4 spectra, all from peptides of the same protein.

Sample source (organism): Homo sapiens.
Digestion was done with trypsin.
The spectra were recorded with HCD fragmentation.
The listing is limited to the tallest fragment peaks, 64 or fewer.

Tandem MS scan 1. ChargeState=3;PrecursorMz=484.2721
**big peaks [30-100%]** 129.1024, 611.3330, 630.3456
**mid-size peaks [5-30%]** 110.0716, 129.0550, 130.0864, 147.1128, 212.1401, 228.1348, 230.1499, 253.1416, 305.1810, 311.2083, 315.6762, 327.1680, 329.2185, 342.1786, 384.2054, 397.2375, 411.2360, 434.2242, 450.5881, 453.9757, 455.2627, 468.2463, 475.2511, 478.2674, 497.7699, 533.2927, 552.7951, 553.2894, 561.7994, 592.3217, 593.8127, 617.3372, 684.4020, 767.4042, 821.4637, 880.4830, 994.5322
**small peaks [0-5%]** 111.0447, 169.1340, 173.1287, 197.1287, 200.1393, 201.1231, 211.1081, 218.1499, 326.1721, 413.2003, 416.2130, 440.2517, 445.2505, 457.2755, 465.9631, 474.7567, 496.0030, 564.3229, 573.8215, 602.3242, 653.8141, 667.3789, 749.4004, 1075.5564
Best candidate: TKVQNIHPVESAK (0.99)
Labelled peaks:
m/z 147.1128: y1
m/z 218.1499: y2
m/z 305.1810: y3
m/z 434.2242: y4
m/z 533.2927: y5
m/z 630.3456: y6
m/z 315.6762: y6++
m/z 767.4042: y7
m/z 384.2054: y7++
m/z 880.4830: y8
m/z 994.5322: y9
m/z 497.7699: y9++
m/z 561.7994: y10++
m/z 611.3330: y11++
m/z 450.5881: y12+++
m/z 230.1499: b2
m/z 329.2185: b3
m/z 457.2755: b4
m/z 684.4020: b6
m/z 821.4637: b7
m/z 411.2360: b7++
m/z 573.8215: b10++
m/z 617.3372: b11++
m/z 129.1024: y1-H2O
m/z 130.0864: y1-NH3
m/z 200.1393: y2-H2O
m/z 201.1231: y2-NH3
m/z 416.2130: y4-H2O
m/z 749.4004: y7-H2O
m/z 552.7951: y10-H2O++
m/z 553.2894: y10-NH3++
m/z 602.3242: y11-H2O++
m/z 212.1401: b2-H2O
m/z 311.2083: b3-H2O
m/z 440.2517: b4-NH3
m/z 667.3789: b6-NH3
m/z 478.2674: precursor-H2O+++
m/z 169.1340: PV-CO internal
m/z 197.1287: PV internal
m/z 228.1348: VQ internal
m/z 326.1721: PVE internal
m/z 342.1786: VQN internal
m/z 413.2003: PVES internal
m/z 455.2627: VQNI internal
m/z 110.0716: immonium H

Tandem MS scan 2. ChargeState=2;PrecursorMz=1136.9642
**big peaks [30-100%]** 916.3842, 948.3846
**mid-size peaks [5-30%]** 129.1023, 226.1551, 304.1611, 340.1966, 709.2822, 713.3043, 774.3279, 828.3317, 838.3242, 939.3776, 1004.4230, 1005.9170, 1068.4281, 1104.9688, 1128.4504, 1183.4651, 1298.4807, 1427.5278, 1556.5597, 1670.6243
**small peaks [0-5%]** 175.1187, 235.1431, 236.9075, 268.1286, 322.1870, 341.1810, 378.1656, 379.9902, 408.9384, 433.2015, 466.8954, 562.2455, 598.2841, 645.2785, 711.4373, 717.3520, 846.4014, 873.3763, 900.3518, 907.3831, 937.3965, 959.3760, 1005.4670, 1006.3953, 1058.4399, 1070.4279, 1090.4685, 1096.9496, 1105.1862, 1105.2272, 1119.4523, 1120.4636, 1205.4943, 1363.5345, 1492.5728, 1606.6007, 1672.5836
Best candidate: VYDPKNEEDDMVEM[+15.9949]EEER (0.99)
Labelled peaks:
m/z 175.1187: y1
m/z 304.1611: y2
m/z 433.2015: y3
m/z 562.2455: y4
m/z 709.2822: y5
m/z 838.3242: y6
m/z 937.3965: y7
m/z 1068.4281: y8
m/z 1183.4651: y9
m/z 1298.4807: y10
m/z 1427.5278: y11
m/z 1556.5597: y12
m/z 1670.6243: y13
m/z 948.3846: y15++
m/z 378.1656: b3
m/z 717.3520: b6
m/z 846.4014: b7
m/z 1090.4685: b9
m/z 1205.4943: b10
m/z 645.2785: y5-CH4SO
m/z 774.3279: y6-CH4SO
m/z 1363.5345: y11-CH4SO
m/z 1492.5728: y12-CH4SO
m/z 916.3842: y15-CH4SO++
m/z 939.3776: y15-H2O++
m/z 235.1431: a2
m/z 1104.9688: precursor-CH4SO++
m/z 1128.4504: precursor-NH3++
m/z 226.1551: PK internal
m/z 340.1966: PKN internal
m/z 341.1810: DPK internal
m/z 598.2841: PKNEE internal
m/z 713.3043: PKNEED internal

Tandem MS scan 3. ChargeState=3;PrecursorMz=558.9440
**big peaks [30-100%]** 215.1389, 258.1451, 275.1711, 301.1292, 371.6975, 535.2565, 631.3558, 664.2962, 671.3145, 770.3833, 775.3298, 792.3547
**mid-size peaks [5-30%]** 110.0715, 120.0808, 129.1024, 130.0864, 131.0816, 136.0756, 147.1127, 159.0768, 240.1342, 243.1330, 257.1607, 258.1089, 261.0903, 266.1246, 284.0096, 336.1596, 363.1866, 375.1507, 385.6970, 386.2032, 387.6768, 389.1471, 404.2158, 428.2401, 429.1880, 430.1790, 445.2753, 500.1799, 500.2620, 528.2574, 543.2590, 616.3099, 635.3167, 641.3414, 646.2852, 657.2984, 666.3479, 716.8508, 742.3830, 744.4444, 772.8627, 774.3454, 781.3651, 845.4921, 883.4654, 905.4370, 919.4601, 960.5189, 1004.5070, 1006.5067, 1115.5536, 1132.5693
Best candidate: LEYHQVIQQ[+0.9840]MEQK (0.98)
Labelled peaks:
m/z 147.1127: y1
m/z 275.1711: y2
m/z 404.2158: y3
m/z 535.2565: y4
m/z 664.2962: y5
m/z 792.3547: y6
m/z 905.4370: y7
m/z 1004.5070: y8
m/z 1132.5693: y9
m/z 635.3167: y10++
m/z 716.8508: y11++
m/z 781.3651: y12++
m/z 243.1330: b2
m/z 543.2590: b4
m/z 671.3145: b5
m/z 336.1596: b5++
m/z 770.3833: b6
m/z 385.6970: b6++
m/z 883.4654: b7
m/z 129.1024: y1-H2O
m/z 130.0864: y1-NH3
m/z 257.1607: y2-H2O
m/z 258.1451: y2-NH3
m/z 386.2032: y3-H2O
m/z 646.2852: y5-H2O
m/z 774.3454: y6-H2O
m/z 775.3298: y6-NH3
m/z 387.6768: y6-H2O++
m/z 1115.5536: y9-NH3
m/z 772.8627: y12-NH3++
m/z 215.1389: a2
m/z 742.3830: a6
m/z 258.1089: QQ[+0.9840] internal
m/z 261.0903: Q[+0.9840]M internal
m/z 266.1246: HQ internal
m/z 301.1292: YH internal
m/z 389.1471: QQ[+0.9840]M internal
m/z 429.1880: YHQ internal
m/z 528.2574: YHQV internal
m/z 110.0715: immonium H
m/z 136.0756: immonium Y

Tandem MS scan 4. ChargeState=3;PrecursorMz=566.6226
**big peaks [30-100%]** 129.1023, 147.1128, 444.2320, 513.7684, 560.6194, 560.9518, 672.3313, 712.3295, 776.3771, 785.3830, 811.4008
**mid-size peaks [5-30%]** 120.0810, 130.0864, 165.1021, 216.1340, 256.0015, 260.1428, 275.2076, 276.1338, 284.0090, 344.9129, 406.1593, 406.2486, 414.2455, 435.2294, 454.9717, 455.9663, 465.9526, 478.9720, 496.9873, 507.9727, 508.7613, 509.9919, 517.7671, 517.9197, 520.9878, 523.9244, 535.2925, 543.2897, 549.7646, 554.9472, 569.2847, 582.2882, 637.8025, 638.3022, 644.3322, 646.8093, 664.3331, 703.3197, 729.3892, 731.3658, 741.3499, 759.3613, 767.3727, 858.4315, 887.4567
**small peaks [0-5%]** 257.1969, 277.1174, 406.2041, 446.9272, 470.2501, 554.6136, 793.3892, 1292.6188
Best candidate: RKEEESKFEEMKK (0.99)
Labelled peaks:
m/z 147.1128: y1
m/z 275.2076: y2
m/z 406.2486: y3
m/z 535.2925: y4
m/z 664.3331: y5
m/z 811.4008: y6
m/z 406.2041: y6++
m/z 470.2501: y7++
m/z 513.7684: y8++
m/z 414.2455: b3
m/z 543.2897: b4
m/z 672.3313: b5
m/z 759.3613: b6
m/z 887.4567: b7
m/z 444.2320: b7++
m/z 517.7671: b8++
m/z 582.2882: b9++
m/z 1292.6188: b10
m/z 646.8093: b10++
m/z 712.3295: b11++
m/z 776.3771: b12++
m/z 129.1023: y1-H2O
m/z 130.0864: y1-NH3
m/z 257.1969: y2-H2O
m/z 793.3892: y6-H2O
m/z 569.2847: y9-H2O++
m/z 741.3499: b6-H2O
m/z 435.2294: b7-H2O++
m/z 508.7613: b8-H2O++
m/z 637.8025: b10-H2O++
m/z 638.3022: b10-NH3++
m/z 703.3197: b11-H2O++
m/z 767.3727: b12-H2O++
m/z 644.3322: a5
m/z 731.3658: a6
m/z 560.6194: precursor-H2O+++
m/z 560.9518: precursor-NH3+++
m/z 216.1340: SK internal
m/z 260.1428: MK internal
m/z 277.1174: FE internal
m/z 406.1593: FEE internal
m/z 120.0810: immonium F

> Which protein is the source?
Nucleobindin-2 (NUCB2, P80303).

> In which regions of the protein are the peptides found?
TKVQNIHPVESAK (32-44), RKEEESKFEEMKK (200-212), VYDPKNEEDDMVEMEEER (277-294), LEYHQVIQQMEQK (387-399).

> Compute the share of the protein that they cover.
Covered residues: 57/420 (14%).